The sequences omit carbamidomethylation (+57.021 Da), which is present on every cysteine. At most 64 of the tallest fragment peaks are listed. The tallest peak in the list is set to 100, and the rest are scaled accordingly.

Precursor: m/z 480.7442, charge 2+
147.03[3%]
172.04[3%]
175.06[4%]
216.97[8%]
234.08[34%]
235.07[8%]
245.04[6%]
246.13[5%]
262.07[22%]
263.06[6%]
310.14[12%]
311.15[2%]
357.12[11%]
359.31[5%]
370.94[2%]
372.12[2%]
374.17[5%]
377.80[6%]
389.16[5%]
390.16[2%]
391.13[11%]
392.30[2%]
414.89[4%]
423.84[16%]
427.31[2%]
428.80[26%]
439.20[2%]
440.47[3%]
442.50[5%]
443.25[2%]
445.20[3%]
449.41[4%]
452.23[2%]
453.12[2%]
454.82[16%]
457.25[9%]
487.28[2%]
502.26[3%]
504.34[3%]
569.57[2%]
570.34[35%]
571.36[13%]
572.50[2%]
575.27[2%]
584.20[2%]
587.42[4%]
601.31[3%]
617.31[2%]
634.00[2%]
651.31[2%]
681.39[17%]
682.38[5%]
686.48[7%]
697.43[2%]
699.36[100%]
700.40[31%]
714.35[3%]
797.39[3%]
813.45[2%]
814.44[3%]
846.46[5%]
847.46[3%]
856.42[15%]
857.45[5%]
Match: NFEIFYK
Confidence: 0.99
Could also be: none close
Modified residues: none | Molecular formula: C48H65N9O12 | Theoretical neutral mass: 959.4753 Da | Backbone bonds with an ion: 6 of 6 | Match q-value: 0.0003 | Order taken from the database: none
Annotated peaks:
147.03[3%] y1+
172.04[3%] ?
175.06[4%] ?
216.97[8%] ?
234.08[34%] a2+
235.07[8%] ?
245.04[6%] b2-NH3+
246.13[5%] ?
262.07[22%] b2+
263.06[6%] ?
310.14[12%] y2+
311.15[2%] ?
357.12[11%] ?
359.31[5%] ?
370.94[2%] ?
372.12[2%] ?
374.17[5%] b3-NH3+
377.80[6%] ?
389.16[5%] ?
390.16[2%] ?
391.13[11%] b3+
392.30[2%] b3+ 13C
414.89[4%] ?
423.84[16%] y6++
427.31[2%] ?
428.80[26%] ?
439.20[2%] y3-H2O+
440.47[3%] ?
442.50[5%] ?
443.25[2%] ?
445.20[3%] ?
449.41[4%] ?
452.23[2%] ?
453.12[2%] ?
454.82[16%] ?
457.25[9%] y3+
487.28[2%] ?
502.26[3%] ?
504.34[3%] b4+
569.57[2%] ?
570.34[35%] y4+
571.36[13%] y4+ 13C
572.50[2%] ?
575.27[2%] ?
584.20[2%] ?
587.42[4%] ?
601.31[3%] ?
617.31[2%] ?
634.00[2%] ?
651.31[2%] b5+
681.39[17%] y5-H2O+
682.38[5%] ?
686.48[7%] ?
697.43[2%] ?
699.36[100%] y5+
700.40[31%] y5+ 13C
714.35[3%] ?
797.39[3%] b6-NH3+
813.45[2%] ?
814.44[3%] b6+
846.46[5%] y6+
847.46[3%] y6+ 13C
856.42[15%] ?
857.45[5%] ?

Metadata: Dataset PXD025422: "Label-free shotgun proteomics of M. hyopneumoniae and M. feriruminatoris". Species in the dataset: Mesomycoplasma hyopneumoniae 232 and Mycoplasma feriruminatoris. Whole-proteome label-free shotgun comparison of a slow-growing mycoplasma (M. hyopneumoniae) and a fast-growing one (M. feriruminatoris) to study proteome features linked to growth rate. Cells of each species were grown in their own medium, lysed with urea or SDS buffer, with two biological replicates per condition and species. Sample conditions: strain: 232; material: cells; medium: Hayflick medium without glucose with 0.5% sodium pyruvate; time: 48 h growth. Protease used: trypsin. Acquisition: CID on LTQ Orbitrap Velos. Fragments were measured at unit resolution, so match them within 0.5 m/z.